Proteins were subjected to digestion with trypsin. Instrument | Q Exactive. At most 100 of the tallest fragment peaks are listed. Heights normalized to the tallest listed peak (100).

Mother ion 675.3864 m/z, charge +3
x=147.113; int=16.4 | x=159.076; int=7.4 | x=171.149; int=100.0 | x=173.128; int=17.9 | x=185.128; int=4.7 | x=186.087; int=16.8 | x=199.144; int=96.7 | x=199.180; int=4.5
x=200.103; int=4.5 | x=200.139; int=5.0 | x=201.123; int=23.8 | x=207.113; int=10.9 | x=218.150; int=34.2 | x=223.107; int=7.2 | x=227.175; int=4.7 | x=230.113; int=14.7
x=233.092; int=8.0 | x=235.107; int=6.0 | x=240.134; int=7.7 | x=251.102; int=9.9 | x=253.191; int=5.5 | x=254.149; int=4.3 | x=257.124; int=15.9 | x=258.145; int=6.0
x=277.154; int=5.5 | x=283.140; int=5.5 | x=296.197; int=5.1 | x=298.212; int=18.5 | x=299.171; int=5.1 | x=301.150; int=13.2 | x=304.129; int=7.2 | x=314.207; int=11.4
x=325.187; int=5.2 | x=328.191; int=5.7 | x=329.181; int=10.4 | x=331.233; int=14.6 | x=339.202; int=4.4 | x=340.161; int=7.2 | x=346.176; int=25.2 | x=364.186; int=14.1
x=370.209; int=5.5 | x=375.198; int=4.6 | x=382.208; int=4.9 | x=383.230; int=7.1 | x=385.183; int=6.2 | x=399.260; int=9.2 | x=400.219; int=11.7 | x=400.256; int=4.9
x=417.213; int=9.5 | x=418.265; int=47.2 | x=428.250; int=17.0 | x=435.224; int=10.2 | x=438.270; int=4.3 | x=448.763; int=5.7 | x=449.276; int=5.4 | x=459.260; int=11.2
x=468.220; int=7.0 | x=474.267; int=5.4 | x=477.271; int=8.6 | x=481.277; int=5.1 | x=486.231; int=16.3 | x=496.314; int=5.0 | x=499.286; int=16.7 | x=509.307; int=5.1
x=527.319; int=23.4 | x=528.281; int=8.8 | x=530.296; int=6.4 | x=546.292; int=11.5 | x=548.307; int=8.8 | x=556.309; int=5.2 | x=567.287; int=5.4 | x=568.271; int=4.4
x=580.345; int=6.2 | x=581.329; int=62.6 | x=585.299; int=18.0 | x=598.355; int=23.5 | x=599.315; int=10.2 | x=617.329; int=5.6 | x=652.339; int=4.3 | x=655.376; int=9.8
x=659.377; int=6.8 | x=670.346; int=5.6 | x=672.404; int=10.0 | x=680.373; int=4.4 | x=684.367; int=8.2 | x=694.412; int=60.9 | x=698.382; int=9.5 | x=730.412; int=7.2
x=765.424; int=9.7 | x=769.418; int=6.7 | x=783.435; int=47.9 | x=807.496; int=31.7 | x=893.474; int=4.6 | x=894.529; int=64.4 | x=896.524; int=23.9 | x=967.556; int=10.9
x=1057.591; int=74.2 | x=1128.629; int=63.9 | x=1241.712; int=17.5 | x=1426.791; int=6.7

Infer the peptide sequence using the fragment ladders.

A neutral mass of 2023.137 Da follows from the precursor at m/z 675.3864 with charge 3+.

With water plus a proton (19.018) as the starting point, the y ladder from the C-terminus reads:
y1 147.113: +128.095 = K
y2 218.150: +71.037 = A
y3 331.233: +113.083 = L/I
y4 418.265: +87.032 = S
y5 581.329: +163.064 = Y
y6 694.412: +113.083 = L/I
y7 807.496: +113.084 = L/I
y8 894.529: +87.033 = S
y9 1057.591: +163.062 = Y
y10 1128.629: +71.038 = A
y11 1241.712: +113.083 = L/I
y13 1426.791: +185.079 = a gap (could be A + N, or G + Q, in either order)
How far from the last y ion to MH+? 597.35 = an open gap

b-ion ladder, read starting at the N-terminus, from a single proton (1.007):
b2 199.144: +198.137 = tentatively V + V
b3 298.212: +99.068 = V
b4 399.260: +101.048 = T
b ion 527.319: +128.059 = a gap (could be Q, or A + G, in either order)
b ion 598.355: +71.036 = A
b ion 655.376: +57.021 = G
b ion 783.435: +128.059 = Q
b ion 896.524: +113.089 = L/I
b ion 967.556: +71.032 = A

Sequence with mass gaps: [198.137]VT[128.059]AGQLAYSLLYSLAK. Mass does not tell L from I, so L stands for either.

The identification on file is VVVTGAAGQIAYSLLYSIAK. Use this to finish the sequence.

VV accounts for the 198.137 gap (calc. 198.137).
GA accounts for the 128.059 gap (calc. 128.059).
Its calculated mass is 2023.135 Da, and the precursor gives 2023.137.

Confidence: 0.99
Annotated peaks:
ion	m/z
y1	147.113
int. TG	159.076
a2	171.149
int. IA	185.128
int. GQ	186.087
b2	199.144
int. LL-CO	199.180
int. GAA	200.103
y2-H2O	200.139
y2-NH3	201.123
int. AY-CO	207.113
y2	218.150
int. YS-CO	223.107
int. LL	227.175
int. TGA	230.113
int. YS-H2O	233.092
int. AY	235.107
int. VTG-H2O	240.134
int. YS	251.102
int. AGQ	257.124
int. VTG	258.145
int. LY	277.154
b3	298.212
int. GQI	299.171
int. TGAA	301.150
y3-NH3	314.207
int. VTGA	329.181
y3	331.233
int. YSL-H2O	346.176
int. YSL	364.186
int. AGQI	370.209
b4	399.260
y4-H2O	400.256
y4	418.265
int. IAYS	435.224
b5-H2O	438.270
int. YSLL	477.271
b6-H2O	509.307
b6	527.319
y10-NH3 2+	556.309
b7-H2O	580.345
y5	581.329
b7	598.355
b8	655.376
y6	694.412
b9-H2O	765.424
b9	783.435
y7	807.496
y8	894.529
b10	896.524
b11	967.556
y9	1057.591
y10	1128.629
y11	1241.712
y13	1426.791